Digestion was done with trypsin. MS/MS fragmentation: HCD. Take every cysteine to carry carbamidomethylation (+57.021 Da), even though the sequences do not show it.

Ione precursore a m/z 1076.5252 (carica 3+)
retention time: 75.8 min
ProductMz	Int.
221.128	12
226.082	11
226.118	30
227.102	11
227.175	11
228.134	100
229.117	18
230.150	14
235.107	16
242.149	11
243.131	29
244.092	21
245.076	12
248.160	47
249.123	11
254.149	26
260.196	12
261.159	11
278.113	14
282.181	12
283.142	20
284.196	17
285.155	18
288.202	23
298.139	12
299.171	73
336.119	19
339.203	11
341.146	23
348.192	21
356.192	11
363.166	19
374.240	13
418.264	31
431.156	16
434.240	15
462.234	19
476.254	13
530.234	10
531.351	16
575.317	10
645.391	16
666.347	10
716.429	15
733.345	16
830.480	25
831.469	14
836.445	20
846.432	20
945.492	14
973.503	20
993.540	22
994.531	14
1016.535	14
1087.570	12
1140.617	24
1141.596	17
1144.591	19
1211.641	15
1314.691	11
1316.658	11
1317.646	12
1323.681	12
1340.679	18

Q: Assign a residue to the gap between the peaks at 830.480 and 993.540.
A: Gap: 163.060 | Match: tyrosine (Y) | Residue mass: 163.063

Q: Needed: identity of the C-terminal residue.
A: Lysine [K].

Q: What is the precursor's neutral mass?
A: 3226.554 Da [(m/z − 1.00728) × 3].

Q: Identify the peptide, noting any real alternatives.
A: VQAYLYDGYWEDIGTIEAFYNANLGITK [0.99]

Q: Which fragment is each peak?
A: {"b2": 228.134, "y2-H2O": 230.150, "y2": 248.160, "internal LGI": 284.196, "internal NLG": 285.155, "b3": 299.171, "internal YDG": 336.119, "internal AYL": 348.192, "internal ANLG": 356.192, "internal QAY": 363.166, "y4": 418.264, "internal WED": 431.156, "a4": 434.240, "b4": 462.234, "y5": 531.351, "b5": 575.317, "y6": 645.391, "y7": 716.429, "y8": 830.480, "y9": 993.540, "y10": 1140.617, "y11": 1211.641, "y12": 1340.679}

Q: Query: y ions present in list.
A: y2, y4, y5, y6, y7, y8, y9, y10, y11 and y12.

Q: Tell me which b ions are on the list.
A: b2, b3, b4 and b5.

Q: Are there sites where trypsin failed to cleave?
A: None.